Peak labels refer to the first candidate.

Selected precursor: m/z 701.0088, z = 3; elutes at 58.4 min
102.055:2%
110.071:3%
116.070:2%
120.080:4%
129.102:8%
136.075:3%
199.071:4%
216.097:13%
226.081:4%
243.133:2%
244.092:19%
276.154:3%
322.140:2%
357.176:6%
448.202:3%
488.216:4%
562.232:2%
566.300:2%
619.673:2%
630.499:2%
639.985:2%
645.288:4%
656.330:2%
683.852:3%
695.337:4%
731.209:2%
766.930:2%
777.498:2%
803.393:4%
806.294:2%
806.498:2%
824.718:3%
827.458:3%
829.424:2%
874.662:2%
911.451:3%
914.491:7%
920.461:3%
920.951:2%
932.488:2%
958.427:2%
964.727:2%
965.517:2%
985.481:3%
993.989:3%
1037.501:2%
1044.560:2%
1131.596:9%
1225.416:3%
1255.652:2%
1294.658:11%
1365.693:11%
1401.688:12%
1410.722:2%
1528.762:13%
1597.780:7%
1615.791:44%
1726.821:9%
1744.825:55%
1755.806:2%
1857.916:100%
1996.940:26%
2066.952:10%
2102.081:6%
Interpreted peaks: [(1857.916, "y16"), (1744.825, "y15"), (1615.791, "y14"), (244.092, "b2"), (216.097, "a2"), (1528.762, "y13"), (1294.658, "y11"), (1365.693, "y12"), (1131.596, "y10"), (1726.821, "y15-H2O"), (1597.780, "y14-H2O"), (357.176, "b3"), (226.081, "b2-H2O"), (803.393, "y7"), (695.337, "p-NH3 3+"), (920.461, "y16-H2O 2+"), (276.154, "y2"), (136.075, "imm. Y"), (448.202, "y4"), (993.989, "y17 2+"), (243.133, "int. EL"), (1044.560, "y9"), (920.951, "y16-NH3 2+"), (566.300, "y10 2+"), (322.140, "int. SYA"), (102.055, "imm. E")]
Top candidate: NELESYAYSLKNQIGDKE (almost certain)
PTMs: none
Formula: C91H141N23O34
Precursor mass error: +1.6 ppm
Backbone bonds with an ion: 12 of 17
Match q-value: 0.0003
Protein: Endoplasmic reticulum chaperone BiP (HSPA5, Q0VCX2)
Residues: 564-581
Protein's organism: Bos taurus
Neutral mass: 2100.005 Da

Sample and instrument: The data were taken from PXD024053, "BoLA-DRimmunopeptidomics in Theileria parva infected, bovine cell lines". The sample comes from Bos taurus. The spectra come from peptides that were not subjected to protease digestion.